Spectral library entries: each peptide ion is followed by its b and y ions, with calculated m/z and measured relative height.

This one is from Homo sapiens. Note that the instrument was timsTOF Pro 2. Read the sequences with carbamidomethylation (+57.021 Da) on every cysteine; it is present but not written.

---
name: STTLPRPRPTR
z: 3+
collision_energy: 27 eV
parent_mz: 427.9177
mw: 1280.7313
ms2:
  276.17: 24  # y2
  313.69: 100  # y5^2+
  373.22: 40  # y3
  440.27: 68  # y7^2+
  455.27: 32  # b8^2+
  496.81: 35  # y8^2+
  503.79: 62  # b9^2+
  547.33: 74  # y9^2+
  554.32: 46  # b10^2+

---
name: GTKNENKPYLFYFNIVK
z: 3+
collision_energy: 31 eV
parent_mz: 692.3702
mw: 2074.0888
ms2:
  473.31: 13  # y4
  620.38: 28  # y5
  646.84: 100  # b11^2+
  652.36: 57  # y10^2+
  772.39: 13  # b7
  837.95: 59  # y13^2+
  858.92: 75  # b14^2+
  894.97: 49  # y14^2+
  959.02: 14  # y15^2+
  1043.59: 37  # y8
  1206.66: 30  # y9

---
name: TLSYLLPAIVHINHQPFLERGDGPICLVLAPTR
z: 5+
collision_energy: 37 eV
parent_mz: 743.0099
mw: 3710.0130
ms2:
  302.17: 38  # b3
  328.71: 70  # y6^2+
  373.22: 34  # y3
  444.26: 48  # y4
  465.23: 15  # b4
  557.34: 100  # y5
  578.32: 34  # b5
  656.41: 32  # y6
  691.40: 23  # b6
  769.49: 40  # y7
  859.49: 7  # b8
  929.52: 7  # y8
  972.58: 17  # b9
  1006.04: 37  # y18^2+
  1070.07: 29  # y19^2+
  1138.60: 14  # y20^2+
  1195.62: 17  # y21^2+
  1196.68: 7  # y11
  1252.17: 27  # y22^2+
  1320.69: 14  # y23^2+
  1471.77: 7  # b26^2+
  1528.31: 13  # b27^2+

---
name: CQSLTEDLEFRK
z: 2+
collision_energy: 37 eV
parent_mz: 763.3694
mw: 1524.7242
ms2:
  289.10: 60  # b2
  303.21: 26  # y2
  376.13: 100  # b3
  450.28: 55  # y3
  489.21: 29  # b4
  579.32: 32  # y4
  590.26: 14  # b5
  692.41: 33  # y5
  719.30: 17  # b6
  807.44: 30  # y6
  834.33: 10  # b7
  936.48: 25  # y7
  947.41: 18  # b8
  1037.53: 50  # y8
  1150.61: 46  # y9
  1237.64: 51  # y10
  1365.70: 12  # y11

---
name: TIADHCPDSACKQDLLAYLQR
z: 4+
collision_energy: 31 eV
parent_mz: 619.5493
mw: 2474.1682
ms2:
  416.26: 70  # y3
  534.72: 45  # b10^2+
  579.32: 100  # y4
  650.36: 99  # y5
  698.29: 66  # b6
  704.37: 52  # y11^2+
  763.45: 29  # y6
  800.33: 52  # b14^2+
  856.87: 32  # b15^2+
  876.53: 97  # y7
  889.45: 58  # y15^2+
  910.37: 53  # b8
  913.41: 62  # b16^2+
  969.46: 40  # y16^2+
  991.56: 82  # y8
  1068.44: 14  # b10
  1247.71: 30  # y10

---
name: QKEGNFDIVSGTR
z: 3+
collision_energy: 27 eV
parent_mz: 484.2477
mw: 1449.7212
ms2:
  333.19: 34  # y3
  374.20: 100  # y7^2+
  420.22: 38  # y4
  519.29: 35  # y5
  632.37: 9  # y6
  747.40: 31  # y7
  819.36: 10  # b7

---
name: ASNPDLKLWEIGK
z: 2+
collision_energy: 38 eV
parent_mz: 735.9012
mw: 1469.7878
ms2:
  632.34: 100  # y5
  745.42: 65  # y6
  873.52: 37  # y7
  1025.54: 18  # b9
  1154.58: 63  # b10

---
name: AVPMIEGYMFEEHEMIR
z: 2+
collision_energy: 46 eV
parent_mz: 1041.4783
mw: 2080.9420
ms2:
  399.21: 100  # b4
  419.24: 19  # y3
  512.29: 89  # b5
  548.29: 41  # y4
  641.33: 19  # b6
  685.35: 50  # y5
  814.39: 57  # y6
  861.42: 19  # b8
  1090.50: 50  # y8
  1221.54: 87  # y9
  1397.61: 96  # b12
  1441.62: 81  # y11
  1570.67: 19  # y12

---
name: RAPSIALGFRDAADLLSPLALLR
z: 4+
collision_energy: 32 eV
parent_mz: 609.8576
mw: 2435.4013
ms2:
  341.73: 56  # y6^2+
  472.32: 41  # y4
  525.31: 42  # b5
  585.41: 67  # y5
  592.83: 32  # b11^2+
  596.35: 14  # b6
  628.35: 32  # b12^2+
  682.46: 34  # y6
  721.38: 100  # b14^2+
  766.46: 25  # b8
  769.49: 50  # y7
  777.92: 28  # b15^2+
  834.47: 16  # b16^2+
  864.49: 12  # y16^2+
  877.98: 13  # b17^2+
  882.58: 26  # y8

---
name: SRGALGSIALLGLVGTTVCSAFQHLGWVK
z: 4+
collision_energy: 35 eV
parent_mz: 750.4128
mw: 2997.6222
ms2:
  246.18: 41  # y2
  371.71: 15  # b8^2+
  407.23: 21  # b9^2+
  432.26: 7  # y3
  463.77: 34  # b10^2+
  489.28: 30  # y4
  520.32: 52  # b11^2+
  542.30: 38  # b6
  548.83: 24  # b12^2+
  602.37: 38  # y5
  605.37: 17  # b13^2+
  629.34: 30  # b7
  666.83: 34  # y11^2+
  716.36: 25  # y12^2+
  739.42: 32  # y6
  742.42: 19  # b8
  766.89: 34  # y13^2+
  813.46: 58  # b9
  817.41: 38  # y14^2+
  845.92: 100  # y15^2+
  895.46: 26  # y16^2+
  926.54: 50  # b10
  980.51: 8  # y18^2+
  1014.55: 17  # y8
  1037.05: 52  # y19^2+
  1039.63: 40  # b11
  1085.59: 38  # y9
  1096.65: 17  # b12
  1172.62: 16  # y10
  1209.73: 22  # b13
  1332.65: 39  # y11
  1431.72: 32  # y12